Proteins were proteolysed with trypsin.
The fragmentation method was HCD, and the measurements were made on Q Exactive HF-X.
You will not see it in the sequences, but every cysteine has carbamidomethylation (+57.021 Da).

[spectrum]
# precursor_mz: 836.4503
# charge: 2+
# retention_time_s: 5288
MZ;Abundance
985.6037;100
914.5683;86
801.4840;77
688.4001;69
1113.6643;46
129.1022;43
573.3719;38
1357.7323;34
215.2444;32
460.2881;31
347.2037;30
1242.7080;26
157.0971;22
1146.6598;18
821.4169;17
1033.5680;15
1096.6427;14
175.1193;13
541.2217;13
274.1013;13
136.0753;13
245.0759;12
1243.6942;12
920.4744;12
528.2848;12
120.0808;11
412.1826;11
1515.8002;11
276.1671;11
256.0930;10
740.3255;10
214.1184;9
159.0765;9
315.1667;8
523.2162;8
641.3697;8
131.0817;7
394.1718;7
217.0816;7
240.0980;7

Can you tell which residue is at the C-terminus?
That is arginine (R).

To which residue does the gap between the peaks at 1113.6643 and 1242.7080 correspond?
The residue mass of glutamate (E) is 129.0426, which matches the gap of 129.0437.

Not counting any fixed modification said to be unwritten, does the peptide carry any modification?
None.

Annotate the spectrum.
985.6037 y9, 914.5683 y8, 801.4840 y7, 688.4001 y6, 1113.6643 y10, 129.1022 a2, 573.3719 y5, 1357.7323 y12, 460.2881 y4, 347.2037 y3, 1242.7080 y11, 157.0971 b2, 1096.6427 y10-NH3, 175.1193 y1, 541.2217 b6-H2O, 274.1013 internal-GTD, 245.0759 internal-DE, 412.1826 b5-H2O, 1515.8002 y14, 276.1671 y2, 256.0930 internal-GTD-H2O, 740.3255 b8-H2O, 214.1184 b3, 159.0765 internal-GT, 315.1667 b4, 131.0817 internal-GT-CO, 217.0816 internal-TD

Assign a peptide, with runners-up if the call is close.
#1 GVGTDEQALIDILATR (secure, 99%)

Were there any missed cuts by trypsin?
No missed cleavages.

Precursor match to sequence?
Expected m/z 836.4492; deviation +1.3 ppm.

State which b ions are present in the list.
b2, b3 and b4.